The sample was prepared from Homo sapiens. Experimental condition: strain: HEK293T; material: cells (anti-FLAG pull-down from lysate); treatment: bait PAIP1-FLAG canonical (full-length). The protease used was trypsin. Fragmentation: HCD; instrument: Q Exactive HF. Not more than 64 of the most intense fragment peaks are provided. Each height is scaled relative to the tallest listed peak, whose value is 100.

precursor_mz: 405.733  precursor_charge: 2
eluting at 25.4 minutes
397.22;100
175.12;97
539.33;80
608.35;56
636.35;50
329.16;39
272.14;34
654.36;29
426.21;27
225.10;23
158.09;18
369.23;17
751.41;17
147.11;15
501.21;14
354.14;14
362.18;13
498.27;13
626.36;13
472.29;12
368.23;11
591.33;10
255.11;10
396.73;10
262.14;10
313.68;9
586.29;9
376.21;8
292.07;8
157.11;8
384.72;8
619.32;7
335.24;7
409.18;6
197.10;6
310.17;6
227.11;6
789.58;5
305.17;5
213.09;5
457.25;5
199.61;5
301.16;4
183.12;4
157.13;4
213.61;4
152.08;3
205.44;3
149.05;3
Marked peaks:
  175.12 y1 +R
  539.33 y5
  654.36 y6 +D
  272.14 b2 +RD
  329.16 b3 +G
  426.21 b4 +P
  213.61 b4^2
  262.14 b5^2 +P
  636.35 b6 +L
  157.11 y1-H2O
  158.09 y1-NH3
  368.23 y3-NH3
  255.11 b2-NH3
  409.18 b4-NH3
  619.32 b6-NH3
  301.16 a3
  608.35 a6
  396.73 precursor-H2O^2
  397.22 precursor-NH3^2
Candidates, best first:
  RDGPPLR 0.99
Modifications: none; Formula: C34H59N13O10; Share of listed intensity explained: 69%; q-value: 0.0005; Source protein: Eukaryotic translation initiation factor 4H (EIF4H, Q15056); Species: Homo sapiens; Observed mass: 809.451 Da; Residues the ladder does not order: none